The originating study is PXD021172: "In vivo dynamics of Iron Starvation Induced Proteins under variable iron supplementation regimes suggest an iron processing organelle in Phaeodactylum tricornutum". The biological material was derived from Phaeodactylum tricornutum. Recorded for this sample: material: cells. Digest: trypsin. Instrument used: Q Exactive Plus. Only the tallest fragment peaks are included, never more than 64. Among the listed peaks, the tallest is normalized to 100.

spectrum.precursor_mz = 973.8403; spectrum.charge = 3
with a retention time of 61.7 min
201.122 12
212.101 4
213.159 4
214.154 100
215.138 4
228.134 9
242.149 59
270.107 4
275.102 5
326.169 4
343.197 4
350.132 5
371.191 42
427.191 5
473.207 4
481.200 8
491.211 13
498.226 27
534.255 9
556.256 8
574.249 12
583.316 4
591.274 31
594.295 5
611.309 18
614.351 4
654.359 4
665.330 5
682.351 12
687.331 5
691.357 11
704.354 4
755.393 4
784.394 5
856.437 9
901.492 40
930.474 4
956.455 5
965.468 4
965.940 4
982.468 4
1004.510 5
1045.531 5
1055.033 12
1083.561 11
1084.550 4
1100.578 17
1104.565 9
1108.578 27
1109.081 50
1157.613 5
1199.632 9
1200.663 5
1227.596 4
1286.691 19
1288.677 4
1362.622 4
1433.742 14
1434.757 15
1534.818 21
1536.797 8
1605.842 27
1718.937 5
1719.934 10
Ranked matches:
#1 (cam)-ALEYGLPASGNAIATFSVQAPISEEAKK (0.35)
Neutral mass: 2918.499 Da
Peak identities:
201.122 12 "int. IS"
212.101 4 "unassigned"
213.159 4 "unassigned"
214.154 100 "a2"
215.138 4 "unassigned"
228.134 9 "int. VQ"
242.149 59 "b2"
270.107 4 "unassigned"
275.102 5 "unassigned"
326.169 4 "unassigned"
343.197 4 "a3"
350.132 5 "int. EYG"
371.191 42 "b3"
427.191 5 "int. PASGN"
473.207 4 "unassigned"
481.200 8 "unassigned"
491.211 13 "unassigned"
498.226 27 "int. PASGNA"
534.255 9 "b4"
556.256 8 "int. PISEE"
574.249 12 "unassigned"
583.316 4 "unassigned"
591.274 31 "b5"
594.295 5 "unassigned"
611.309 18 "unassigned"
614.351 4 "unassigned"
654.359 4 "unassigned"
665.330 5 "unassigned"
682.351 12 "unassigned"
687.331 5 "unassigned"
691.357 11 "y6"
704.354 4 "b6"
755.393 4 "unassigned"
784.394 5 "unassigned"
856.437 9 "unassigned"
901.492 40 "y8"
930.474 4 "unassigned"
956.455 5 "unassigned"
965.468 4 "unassigned"
965.940 4 "unassigned"
982.468 4 "unassigned"
1004.510 5 "unassigned"
1045.531 5 "unassigned"
1055.033 12 "unassigned"
1083.561 11 "y10-NH3"
1084.550 4 "unassigned"
1100.578 17 "y10"
1104.565 9 "unassigned"
1108.578 27 "y22++"
1109.081 50 "y22++ isotope"
1157.613 5 "unassigned"
1199.632 9 "unassigned"
1200.663 5 "unassigned"
1227.596 4 "unassigned"
1286.691 19 "y12"
1288.677 4 "unassigned"
1362.622 4 "unassigned"
1433.742 14 "y13"
1434.757 15 "y13 isotope"
1534.818 21 "y14"
1536.797 8 "unassigned"
1605.842 27 "y15"
1718.937 5 "y16"
1719.934 10 "unassigned"